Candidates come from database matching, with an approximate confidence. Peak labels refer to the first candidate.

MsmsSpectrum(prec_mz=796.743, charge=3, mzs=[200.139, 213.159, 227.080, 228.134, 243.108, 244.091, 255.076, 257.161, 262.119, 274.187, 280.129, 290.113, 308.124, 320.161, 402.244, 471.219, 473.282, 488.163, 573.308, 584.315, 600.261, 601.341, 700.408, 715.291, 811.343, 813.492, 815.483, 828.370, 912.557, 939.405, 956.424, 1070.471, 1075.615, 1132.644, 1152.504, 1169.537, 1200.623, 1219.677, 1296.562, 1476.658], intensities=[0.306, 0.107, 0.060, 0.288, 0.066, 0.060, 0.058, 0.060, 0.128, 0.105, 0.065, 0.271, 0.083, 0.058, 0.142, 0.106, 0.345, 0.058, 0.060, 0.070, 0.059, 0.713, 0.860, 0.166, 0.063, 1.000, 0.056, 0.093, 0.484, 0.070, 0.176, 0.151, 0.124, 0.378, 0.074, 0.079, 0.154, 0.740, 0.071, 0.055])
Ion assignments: y2 +VR (274.187), y3 +Q (402.244), y4 +A (473.282), y5 +Q (601.341), y6 +V (700.408), y7 +L (813.492), y8 +V (912.557), y9 +Y (1075.615), y10 +G (1132.644), y11 +S (1219.677), b2 +NL (228.134), b4 +NE (471.219), b5 +E (600.261), b6 +D (715.291), b7 +L (828.370), b8 +Q (956.424), b9 +N (1070.471), b10 +V (1169.537), b13 +SGY (1476.658), y2-NH3 (257.161), y5-NH3 (584.315), b7-NH3 (811.343), b8-NH3 (939.405), b10-NH3 (1152.504), b12-NH3 (1296.562), a2 (200.139), internal-VL (213.159), internal-QN (243.108), internal-NE (244.091), internal-SGY-H2O (290.113), internal-SGY (308.124), internal-GYV (320.161), internal-NEED (488.163)
ID: NLNEEDLQNVSGYVLVQAQVR, 0.99
Modifications: none; Chemical formula: C102H166N30O36; Theoretical neutral mass: 2387.2081 Da; Explained intensity: 93%; Source protein: Photosystem II extrinsic protein V (psbV, Q55210); Position in protein: 139-159; Residues whose order the peaks leave open: N1-L2, N3-E4, V20-R21

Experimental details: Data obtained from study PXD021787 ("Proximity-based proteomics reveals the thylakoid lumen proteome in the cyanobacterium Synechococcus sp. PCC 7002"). Species listed for the study: Synechococcus sp. and Picosynechococcus sp. PCC 7002. Sample conditions: strain: PCC 7002; material: cells; medium: A+ medium, 37 °C, continuous light; treatment: biotin-phenol 2.5 mM 30 min then H2O2 10 mM 1 min (APEX2 labelling); extract: streptavidin enrichment of biotinylated proteins, on-bead trypsin digest. The protease used was trypsin. Mass spectrometer used: Q Exactive HF-X. Peaks come from MaxQuant's processed lists, in which most multiply charged fragments are given as 1+.